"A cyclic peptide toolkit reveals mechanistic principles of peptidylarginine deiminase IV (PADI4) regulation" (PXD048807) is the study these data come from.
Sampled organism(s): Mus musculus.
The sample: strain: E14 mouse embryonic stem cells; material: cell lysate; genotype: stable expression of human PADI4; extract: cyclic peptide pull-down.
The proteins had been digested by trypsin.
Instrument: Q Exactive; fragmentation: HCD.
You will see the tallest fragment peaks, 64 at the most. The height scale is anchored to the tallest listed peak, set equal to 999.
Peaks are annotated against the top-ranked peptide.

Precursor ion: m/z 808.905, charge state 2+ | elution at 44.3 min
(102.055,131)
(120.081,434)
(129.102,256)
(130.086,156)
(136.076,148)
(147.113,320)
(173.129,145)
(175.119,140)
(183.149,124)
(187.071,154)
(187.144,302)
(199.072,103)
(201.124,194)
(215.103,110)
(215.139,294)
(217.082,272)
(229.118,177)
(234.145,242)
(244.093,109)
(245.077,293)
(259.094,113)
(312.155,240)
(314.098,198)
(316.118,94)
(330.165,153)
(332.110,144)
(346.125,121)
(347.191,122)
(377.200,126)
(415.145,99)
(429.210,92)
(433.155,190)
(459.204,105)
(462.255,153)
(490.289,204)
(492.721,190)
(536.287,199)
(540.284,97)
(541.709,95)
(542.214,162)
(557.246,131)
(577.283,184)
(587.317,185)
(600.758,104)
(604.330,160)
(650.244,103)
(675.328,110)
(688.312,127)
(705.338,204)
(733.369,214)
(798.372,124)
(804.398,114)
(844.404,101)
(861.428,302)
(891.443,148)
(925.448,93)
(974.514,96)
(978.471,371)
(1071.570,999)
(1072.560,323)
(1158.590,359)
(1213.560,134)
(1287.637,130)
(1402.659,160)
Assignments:
1071.570 → y9
1158.590 → y10
147.113 → y1
187.144 → a2
861.428 → y7
215.139 → b2
129.102 → y1-18
312.155 → b3-18
733.369 → y6
490.289 → y4
536.287 → y9^2
314.098 → int. DES-18
433.155 → int. TDES
604.330 → y5
1402.659 → y12
130.086 → y1-17
330.165 → b3
332.110 → int. DES
102.055 → immonium E
1287.637 → y11
377.200 → y3
346.125 → int. TDE
459.204 → b4
844.404 → y7-17
974.514 → y8
Likeliest peptide: LTDESPIQENLTEK
Certainty: 99%
Alternative assignments: none
Formula: C68H113N17O28; Calculated mass: 1615.7941 Da; Share of listed intensity explained: 47%; Cleavages seen: 11 of 13; Neutral mass: 1615.795 Da; Stretches of unproven order: L1-T2, T12-E13